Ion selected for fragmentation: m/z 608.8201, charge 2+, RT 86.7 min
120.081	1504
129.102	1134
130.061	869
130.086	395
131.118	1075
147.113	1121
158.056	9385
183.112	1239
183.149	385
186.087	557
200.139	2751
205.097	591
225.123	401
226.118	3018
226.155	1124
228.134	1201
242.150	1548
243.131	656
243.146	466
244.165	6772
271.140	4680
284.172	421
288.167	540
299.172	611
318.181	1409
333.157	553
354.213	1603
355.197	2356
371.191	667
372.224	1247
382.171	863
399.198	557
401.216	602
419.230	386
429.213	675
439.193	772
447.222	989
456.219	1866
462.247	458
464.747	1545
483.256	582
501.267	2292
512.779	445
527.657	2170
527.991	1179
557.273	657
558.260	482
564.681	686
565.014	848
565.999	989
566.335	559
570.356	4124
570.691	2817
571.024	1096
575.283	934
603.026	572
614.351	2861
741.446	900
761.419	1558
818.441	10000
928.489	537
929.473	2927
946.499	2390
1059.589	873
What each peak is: y(1) (147.113) | y(2) (244.165) | y(3) (372.224) | y(4) (501.267) | y(5) (614.351) | y(6) (761.419) | y(7) (818.441) | y(8) (946.499) | y(9) (1059.589) | b(1) (158.056) | b(2) (271.140) | b(3) (399.198) | b(4) (456.219) | y(1)-H2O (129.102) | y(1)-NH3 (130.086) | y(2)-H2O (226.155) | y(3)-H2O (354.213) | y(3)-NH3 (355.197) | y(4)-H2O (483.256) | y(8)-H2O (928.489) | y(8)-NH3 (929.473) | y(8)-H2O²⁺ (464.747) | b(3)-NH3 (382.171) | b(4)-NH3 (439.193) | a(1) (130.061) | a(2) (243.146) | internal QG (186.087) | internal GF (205.097) | internal QP (226.118) | internal LQ (242.150) | internal LQG (299.172) | internal GFL (318.181) | internal QGF (333.157) | internal LEQ (371.191) | internal GFLE (447.222) | Imm-F (120.081)
ID: (carb)-NLQGFLEQPK, very likely, 90%
Chemical formula: C54H85N15O17 | Theoretical neutral mass: 1215.6248 Da | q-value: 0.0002 | Residues whose order the peaks leave open: none

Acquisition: enzyme=trypsin. For these measurements the instrument was Orbitrap Exploris 480 and fragmentation was done by HCD.